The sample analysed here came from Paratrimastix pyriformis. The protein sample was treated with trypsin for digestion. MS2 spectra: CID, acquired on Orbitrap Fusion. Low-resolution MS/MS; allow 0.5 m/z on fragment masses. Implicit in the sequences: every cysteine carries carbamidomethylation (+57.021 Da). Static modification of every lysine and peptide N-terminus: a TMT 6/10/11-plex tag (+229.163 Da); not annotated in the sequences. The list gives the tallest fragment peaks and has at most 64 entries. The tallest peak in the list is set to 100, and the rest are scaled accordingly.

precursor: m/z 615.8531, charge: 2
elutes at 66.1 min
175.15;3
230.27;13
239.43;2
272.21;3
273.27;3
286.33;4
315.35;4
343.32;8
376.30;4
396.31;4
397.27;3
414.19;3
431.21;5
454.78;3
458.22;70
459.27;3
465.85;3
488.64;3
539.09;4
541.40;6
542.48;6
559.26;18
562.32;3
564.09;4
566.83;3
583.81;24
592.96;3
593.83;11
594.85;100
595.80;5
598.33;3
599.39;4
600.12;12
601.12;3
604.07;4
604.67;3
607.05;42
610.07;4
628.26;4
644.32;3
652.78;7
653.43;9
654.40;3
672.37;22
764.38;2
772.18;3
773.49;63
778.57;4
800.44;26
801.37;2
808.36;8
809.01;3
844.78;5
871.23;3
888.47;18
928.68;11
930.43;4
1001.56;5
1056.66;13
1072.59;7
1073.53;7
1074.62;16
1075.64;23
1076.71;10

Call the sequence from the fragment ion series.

Precursor: m/z 615.8531; charge: 2+; neutral mass: 1229.692 Da.

y ladder (C-terminus first), start = water + proton (19.018):
y1 175.15: +156.13 = R
y3 431.21: +256.06 = a mass that would fit Q + Q
y ion 773.49: +342.28 = possibly R + W
y ion 888.47: +114.98 = D
From the end of the y ladder to the whole peptide (MH+): 342.23 = L/I with the terminal +229.16

The b-ion series, read from the N-terminus, with a start of 1.007 (one proton):
b1 343.32: +342.31 = L/I with the terminal +229.16
b2 458.22: +114.90 = D
b ion 800.44: +342.22 = possibly R + W
b ion 928.68: +128.24 = Q
b ion 1056.66: +127.98 = Q
MH+ - H2O - last b ion: 156.03 = R

Putting the steps together: LD(342.22 Da)QQR. This is not a full sequence. L is written for L/I.

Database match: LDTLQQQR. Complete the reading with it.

The gap of 342.22 is TLQ, calculated 342.190.
The peptide's calculated mass is 1229.693 Da.

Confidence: very strong
Identified fragments: 175.15 -> y1, 315.35 -> a1, 343.32 -> b1, 414.19 -> y3-NH3, 431.21 -> y3, 458.22 -> b2, 459.27 -> b2 iso1, 541.40 -> b3-H2O, 559.26 -> y4 or b3, 607.05 -> precursor-H2O++, 672.37 -> y5 or b4, 773.49 -> y6, 800.44 -> b5, 801.37 -> b5 iso1, 888.47 -> y7, 928.68 -> b6, 1056.66 -> b7